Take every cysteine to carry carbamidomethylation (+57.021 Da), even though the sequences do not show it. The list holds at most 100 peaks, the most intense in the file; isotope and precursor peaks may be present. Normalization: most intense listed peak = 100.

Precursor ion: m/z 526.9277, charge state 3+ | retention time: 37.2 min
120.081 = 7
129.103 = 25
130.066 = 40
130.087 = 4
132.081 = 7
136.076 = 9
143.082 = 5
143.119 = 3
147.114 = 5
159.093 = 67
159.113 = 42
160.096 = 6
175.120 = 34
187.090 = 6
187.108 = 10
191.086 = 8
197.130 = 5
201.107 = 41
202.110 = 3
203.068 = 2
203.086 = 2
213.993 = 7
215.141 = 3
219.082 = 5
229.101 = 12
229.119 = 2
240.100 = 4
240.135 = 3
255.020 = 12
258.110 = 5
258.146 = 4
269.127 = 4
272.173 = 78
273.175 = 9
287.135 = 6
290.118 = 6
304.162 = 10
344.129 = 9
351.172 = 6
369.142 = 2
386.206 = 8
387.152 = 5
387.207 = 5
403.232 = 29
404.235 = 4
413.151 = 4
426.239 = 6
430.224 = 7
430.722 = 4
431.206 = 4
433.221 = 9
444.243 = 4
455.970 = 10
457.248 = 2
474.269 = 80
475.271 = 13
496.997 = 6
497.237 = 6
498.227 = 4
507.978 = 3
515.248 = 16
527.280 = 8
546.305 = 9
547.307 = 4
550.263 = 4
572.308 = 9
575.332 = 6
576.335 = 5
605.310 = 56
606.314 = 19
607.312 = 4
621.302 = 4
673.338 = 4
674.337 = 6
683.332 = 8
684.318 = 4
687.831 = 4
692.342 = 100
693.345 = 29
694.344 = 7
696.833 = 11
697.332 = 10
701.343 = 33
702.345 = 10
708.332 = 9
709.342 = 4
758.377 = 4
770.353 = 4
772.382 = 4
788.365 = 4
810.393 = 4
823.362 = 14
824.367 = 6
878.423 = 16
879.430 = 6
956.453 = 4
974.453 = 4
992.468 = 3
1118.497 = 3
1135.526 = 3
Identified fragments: immonium W at 159.093 | a2 at 159.113 | immonium W+i at 160.096 | y1 at 175.120 | b2 at 187.108 | int(SM-CO) at 191.086 | int(MA) at 203.086 | int(SM) at 219.082 | int(VE) at 229.119 | int(EQ-H2O) at 240.100 | int(KE-H2O) at 240.135 | int(EQ) at 258.110 | int(KE) at 258.146 | y2-NH3 at 287.135 | int(SMA) at 290.118 | y2 at 304.162 | int(EQE-H2O) at 369.142 | y3-NH3 at 386.206 | int(EQE) at 387.152 | y3 at 403.232 | y3+i at 404.235 | b4-H2O at 426.239 | y7-NH3²⁺ at 431.206 | b4 at 444.243 | y4-NH3 at 457.248 | y4 at 474.269 | y4+i at 475.271 | int(KEQE) at 515.248 | b5 at 572.308 | y5 at 605.310 | y5+i at 606.314 | y5+2i at 607.312 | y6-H2O at 674.337 | b6-H2O at 683.332 | b6-NH3 at 684.318 | y11-H2O²⁺ at 687.831 | y6 at 692.342 | y6+i at 693.345 | y6+2i at 694.344 | y11²⁺ at 696.833 | y11²⁺+i at 697.332 | b6 at 701.343 | b6+i at 702.345 | y7 at 878.423 | y7+i at 879.430 | b8-H2O at 956.453 | b8 at 974.453 | y9-NH3 at 1118.497 | y9 at 1135.526
Sequence: SVKEQEWSMAVER
Confidence: 99%
Mods: none
Elemental formula: C67H107N19O23S
Calculated monoisotopic mass: 1577.7508 Da
Backbone bonds with an ion: 10 of 12
From protein: Inositol polyphosphate 5-phosphatase OCRL (OCRL, Q01968)
Protein positions: 291-303
Protein's organism: Homo sapiens
Measured neutral mass: 1577.761 Da
Residues whose order the peaks leave open: S1-V2, K3-E4

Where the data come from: Organism(s): Homo sapiens. Note that fragmentation was by HCD.